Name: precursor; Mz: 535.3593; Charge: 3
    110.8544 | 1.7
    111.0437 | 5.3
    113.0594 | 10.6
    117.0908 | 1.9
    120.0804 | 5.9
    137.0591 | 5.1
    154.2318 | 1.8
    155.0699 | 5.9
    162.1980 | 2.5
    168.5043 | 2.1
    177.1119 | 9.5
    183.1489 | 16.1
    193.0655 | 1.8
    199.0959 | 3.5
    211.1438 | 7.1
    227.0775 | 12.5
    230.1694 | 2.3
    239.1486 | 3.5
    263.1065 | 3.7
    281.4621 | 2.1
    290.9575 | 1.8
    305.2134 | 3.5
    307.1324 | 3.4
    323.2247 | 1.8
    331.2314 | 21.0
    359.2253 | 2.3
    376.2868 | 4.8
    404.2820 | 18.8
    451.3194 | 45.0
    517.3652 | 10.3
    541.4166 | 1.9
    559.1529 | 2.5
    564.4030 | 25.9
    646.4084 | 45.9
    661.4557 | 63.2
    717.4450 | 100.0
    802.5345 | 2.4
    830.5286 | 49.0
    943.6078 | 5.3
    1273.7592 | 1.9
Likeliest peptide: [TMTpro]-VLEALLPLK[TMTpro] (almost certain, 99%)
Chemical formula: C64[13C]14H136N12[15N]4O18
Calculated monoisotopic mass: 1603.0570 Da
Backbone bonds with an ion: 8 of 8
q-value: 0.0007
Organism: Rattus norvegicus
Neutral mass: 1603.056 Da
Fragment matches:
    110.8544 | 1.7 (unknown)
    111.0437 | 5.3 (unknown)
    113.0594 | 10.6 (unknown)
    117.0908 | 1.9 (unknown)
    120.0804 | 5.9 (unknown)
    137.0591 | 5.1 (unknown)
    154.2318 | 1.8 (unknown)
    155.0699 | 5.9 (unknown)
    162.1980 | 2.5 (unknown)
    168.5043 | 2.1 (unknown)
    177.1119 | 9.5 (unknown)
    183.1489 | 16.1 (int(LP-CO))
    193.0655 | 1.8 (unknown)
    199.0959 | 3.5 (unknown)
    211.1438 | 7.1 (int(LP))
    227.0775 | 12.5 (unknown)
    230.1694 | 2.3 (unknown)
    239.1486 | 3.5 (unknown)
    263.1065 | 3.7 (unknown)
    281.4621 | 2.1 (unknown)
    290.9575 | 1.8 (unknown)
    305.2134 | 3.5 (whole tag)
    307.1324 | 3.4 (unknown)
    323.2247 | 1.8 (unknown)
    331.2314 | 21.0 (y3(2+))
    359.2253 | 2.3 (unknown)
    376.2868 | 4.8 (a1)
    404.2820 | 18.8 (b1)
    451.3194 | 45.0 (y1)
    517.3652 | 10.3 (b2)
    541.4166 | 1.9 (unknown)
    559.1529 | 2.5 (unknown)
    564.4030 | 25.9 (y2)
    646.4084 | 45.9 (b3)
    661.4557 | 63.2 (y3)
    717.4450 | 100.0 (b4)
    802.5345 | 2.4 (precursor(2+))
    830.5286 | 49.0 (b5)
    943.6078 | 5.3 (b6)
    1273.7592 | 1.9 (unknown)

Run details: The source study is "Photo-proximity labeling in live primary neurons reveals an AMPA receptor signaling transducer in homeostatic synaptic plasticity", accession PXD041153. Sample organism: Rattus norvegicus. Antibody-directed photo-proximity biotinylation in live neurons, streptavidin enrichment, digestion, TMT labelling and fractionation; nanoLC C18 120 min gradient on Orbitrap Exploris 480 with FAIMS (-50/-57/-64 V), positive DDA, HCD. Conditions of this sample: material: primary neurons. The enzyme used for digestion was trypsin. Source instrument: Orbitrap Exploris 480. The software merged each recognised isotope cluster into one peak at charge 1.